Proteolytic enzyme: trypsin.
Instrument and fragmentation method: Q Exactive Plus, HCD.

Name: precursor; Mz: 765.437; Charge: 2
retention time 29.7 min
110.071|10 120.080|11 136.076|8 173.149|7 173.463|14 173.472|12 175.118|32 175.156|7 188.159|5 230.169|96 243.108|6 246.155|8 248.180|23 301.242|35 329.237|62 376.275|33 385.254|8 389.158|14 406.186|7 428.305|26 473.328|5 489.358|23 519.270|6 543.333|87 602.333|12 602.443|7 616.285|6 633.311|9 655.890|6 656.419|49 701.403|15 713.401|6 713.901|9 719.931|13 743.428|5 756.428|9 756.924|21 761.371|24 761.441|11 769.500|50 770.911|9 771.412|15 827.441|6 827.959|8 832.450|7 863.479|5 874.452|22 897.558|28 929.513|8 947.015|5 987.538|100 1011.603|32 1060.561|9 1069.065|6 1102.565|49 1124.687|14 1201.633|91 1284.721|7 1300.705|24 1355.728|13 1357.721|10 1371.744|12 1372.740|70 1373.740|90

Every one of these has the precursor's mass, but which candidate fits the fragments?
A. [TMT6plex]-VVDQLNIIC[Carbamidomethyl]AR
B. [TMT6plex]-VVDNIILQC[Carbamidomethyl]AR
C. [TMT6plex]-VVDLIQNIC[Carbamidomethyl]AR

Answer: C
Per candidate, the matched b and y ions number 13 for A, 11 for B and 19 for C.

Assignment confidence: near certain, 99%
What each peak is:
175.12  y1
246.16  y2
406.19  y3
519.27  y4
633.31  y5
761.37  y6
874.45  y7
987.54  y8
1102.57  y9
1201.63  y10
329.24  b1
428.31  b2
543.33  b3
656.42  b4
769.50  b5
897.56  b6
1011.60  b7
1124.69  b8
1284.72  b9
389.16  y3-NH3
616.29  y5-NH3
301.24  a1
756.43  precursor-H2O++
756.92  precursor-NH3++
243.11  int QN
230.17  tag ion